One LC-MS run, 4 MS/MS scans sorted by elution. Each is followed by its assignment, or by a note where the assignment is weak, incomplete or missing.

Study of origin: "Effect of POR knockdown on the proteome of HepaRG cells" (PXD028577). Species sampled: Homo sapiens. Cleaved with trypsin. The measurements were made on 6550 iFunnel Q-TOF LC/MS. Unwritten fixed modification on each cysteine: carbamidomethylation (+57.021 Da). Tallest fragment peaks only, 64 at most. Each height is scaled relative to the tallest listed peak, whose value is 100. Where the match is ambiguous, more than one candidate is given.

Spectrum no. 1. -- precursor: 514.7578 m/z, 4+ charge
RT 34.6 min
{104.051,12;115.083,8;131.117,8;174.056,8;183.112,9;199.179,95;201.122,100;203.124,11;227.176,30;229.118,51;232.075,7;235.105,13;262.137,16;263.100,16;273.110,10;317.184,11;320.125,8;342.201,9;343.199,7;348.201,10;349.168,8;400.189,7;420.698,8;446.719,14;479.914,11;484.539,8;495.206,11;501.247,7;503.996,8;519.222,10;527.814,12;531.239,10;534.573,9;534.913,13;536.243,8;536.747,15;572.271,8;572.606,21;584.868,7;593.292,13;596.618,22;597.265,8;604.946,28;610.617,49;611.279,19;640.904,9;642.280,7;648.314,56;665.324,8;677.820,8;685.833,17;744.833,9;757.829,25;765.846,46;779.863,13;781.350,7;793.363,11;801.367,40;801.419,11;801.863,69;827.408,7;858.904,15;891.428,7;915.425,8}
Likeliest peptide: LLDIACWIHHKYNSDK[Carbamyl]
Assignment confidence: 50%
Other candidates: LLDIACWIHHK[Carbamyl]YNSDK (25%); another sequence or form (25%)
Ions assigned for the leading candidate:
536.243 → y8^2+
685.833 → y10^2+
765.846 → y11^2+
801.367 → y12^2+
534.573 → y12^3+
572.271 → y13^3+
915.425 → y14^2+
610.617 → y14^3+
648.314 → y15^3+
227.176 → b2
342.201 → b3
199.179 → a2
531.239 → int IACW
801.863 → y12^2+ isotope

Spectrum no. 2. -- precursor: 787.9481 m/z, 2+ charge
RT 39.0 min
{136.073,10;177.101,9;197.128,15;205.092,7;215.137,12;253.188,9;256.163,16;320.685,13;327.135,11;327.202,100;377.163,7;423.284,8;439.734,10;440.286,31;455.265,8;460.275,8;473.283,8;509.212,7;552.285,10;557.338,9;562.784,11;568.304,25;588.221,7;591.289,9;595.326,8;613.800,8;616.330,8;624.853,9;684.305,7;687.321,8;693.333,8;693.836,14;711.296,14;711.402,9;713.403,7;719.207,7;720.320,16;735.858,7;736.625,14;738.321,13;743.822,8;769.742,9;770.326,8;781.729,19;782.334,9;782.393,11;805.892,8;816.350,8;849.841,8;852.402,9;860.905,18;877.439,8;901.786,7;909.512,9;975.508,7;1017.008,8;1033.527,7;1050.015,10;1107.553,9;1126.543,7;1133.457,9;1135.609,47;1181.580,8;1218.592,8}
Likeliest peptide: [Carbamyl]-VLALPEPSPAAPTLR
Assignment confidence: 40%
Other candidates: another sequence or form (60%)
Ions assigned:
557.338 → y5
909.512 → y9
455.265 → y9^2+
1135.609 → y11
568.304 → y11^2+
624.853 → y12^2+
256.163 → b2
327.202 → b3
440.286 → b4
616.330 → y12-NH3^2+

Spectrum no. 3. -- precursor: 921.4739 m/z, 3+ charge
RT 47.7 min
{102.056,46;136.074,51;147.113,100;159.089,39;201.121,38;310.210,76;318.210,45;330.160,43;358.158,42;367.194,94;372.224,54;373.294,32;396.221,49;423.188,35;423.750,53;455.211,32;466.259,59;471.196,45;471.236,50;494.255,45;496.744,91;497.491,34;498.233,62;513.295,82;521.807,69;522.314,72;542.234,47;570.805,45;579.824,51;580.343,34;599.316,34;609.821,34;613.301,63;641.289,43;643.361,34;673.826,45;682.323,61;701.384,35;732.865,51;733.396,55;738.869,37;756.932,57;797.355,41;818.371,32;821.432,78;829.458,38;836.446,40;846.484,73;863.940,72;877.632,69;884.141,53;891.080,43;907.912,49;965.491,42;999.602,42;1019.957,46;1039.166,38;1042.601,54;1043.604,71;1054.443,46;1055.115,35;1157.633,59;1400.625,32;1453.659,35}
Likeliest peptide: EEPWVDPNSPVLLEDPVLCALAKK[Carbamyl]
Assignment confidence: 30%
Other candidates: EEPWVDPNSPVLLEDPVLCALAK[Carbamyl]K (10%); another sequence or form (60%)
Ions assigned for the leading candidate:
318.210 → y2
733.396 → y6
846.484 → y7
423.750 → y7^2+
1042.601 → y9
521.807 → y9^2+
1157.633 → y10
756.932 → y13^2+
542.234 → b4
641.289 → b5
1054.443 → b9
372.224 → y3-NH3
829.458 → y7-NH3
513.295 → y9-NH3^2+
570.805 → y10-NH3^2+
102.056 → a1
613.301 → a5
310.210 → int PVL
358.158 → int LED
455.211 → int LEDP
498.233 → int PWVD
159.089 → Imm-W
522.314 → y9^2+ isotope

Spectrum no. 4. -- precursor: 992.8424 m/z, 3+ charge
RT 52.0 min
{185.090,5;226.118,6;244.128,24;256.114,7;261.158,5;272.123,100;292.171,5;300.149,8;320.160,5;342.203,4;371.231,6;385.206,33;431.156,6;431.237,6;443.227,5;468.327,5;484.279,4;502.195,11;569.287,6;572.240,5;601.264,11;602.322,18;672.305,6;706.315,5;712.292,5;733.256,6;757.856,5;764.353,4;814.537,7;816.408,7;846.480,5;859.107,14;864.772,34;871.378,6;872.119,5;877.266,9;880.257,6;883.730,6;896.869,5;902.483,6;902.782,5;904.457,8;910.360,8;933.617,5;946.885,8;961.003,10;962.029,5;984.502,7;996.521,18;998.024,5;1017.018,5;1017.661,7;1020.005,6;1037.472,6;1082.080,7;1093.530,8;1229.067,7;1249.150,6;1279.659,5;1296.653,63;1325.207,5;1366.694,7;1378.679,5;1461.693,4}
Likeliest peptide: [Carbamyl]-DLLPSDMAVALLEAQAGTGHIIDPATSAR
Assignment confidence: 40%
Other candidates: another sequence or form (60%)
Ions assigned:
602.322 → y6
1366.694 → y14
904.457 → y18^2+
961.003 → y19^2+
996.521 → y20^2+
1296.653 → y26^2+
864.772 → y26^3+
272.123 → b2
385.206 → b3
569.287 → b5
244.128 → a2
185.090 → int PS
431.156 → int PSDM
502.195 → int PSDMA
601.264 → int PSDMAV